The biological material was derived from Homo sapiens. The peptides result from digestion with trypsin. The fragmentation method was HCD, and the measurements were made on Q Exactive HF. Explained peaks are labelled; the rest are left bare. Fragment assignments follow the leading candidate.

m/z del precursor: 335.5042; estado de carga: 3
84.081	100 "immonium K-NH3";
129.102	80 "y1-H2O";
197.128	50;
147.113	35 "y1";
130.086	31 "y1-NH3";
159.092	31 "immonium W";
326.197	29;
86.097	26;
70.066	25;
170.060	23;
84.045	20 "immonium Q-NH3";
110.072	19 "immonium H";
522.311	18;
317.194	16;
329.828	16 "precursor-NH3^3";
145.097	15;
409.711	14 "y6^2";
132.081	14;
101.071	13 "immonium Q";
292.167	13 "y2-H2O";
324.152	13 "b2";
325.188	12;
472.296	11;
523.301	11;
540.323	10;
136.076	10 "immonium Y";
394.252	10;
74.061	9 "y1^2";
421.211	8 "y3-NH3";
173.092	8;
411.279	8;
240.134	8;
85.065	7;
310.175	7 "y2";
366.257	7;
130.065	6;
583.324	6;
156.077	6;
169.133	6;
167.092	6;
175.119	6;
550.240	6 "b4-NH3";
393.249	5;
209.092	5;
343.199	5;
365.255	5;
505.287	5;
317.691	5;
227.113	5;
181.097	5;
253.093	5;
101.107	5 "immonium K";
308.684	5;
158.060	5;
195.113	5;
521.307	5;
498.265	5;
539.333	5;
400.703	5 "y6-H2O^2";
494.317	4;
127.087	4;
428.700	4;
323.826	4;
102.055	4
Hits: {"WHDKQYK": 0.98}
Modifications: none
Molecular formula: C47H65N13O12
Calculated monoisotopic mass: 1003.4876 Da
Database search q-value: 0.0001
Protein match: Small ribosomal subunit protein uS12 (RPS23, P62266)
Location: 22-28
Species: Homo sapiens
Order not shown by the fragments: D3-Q5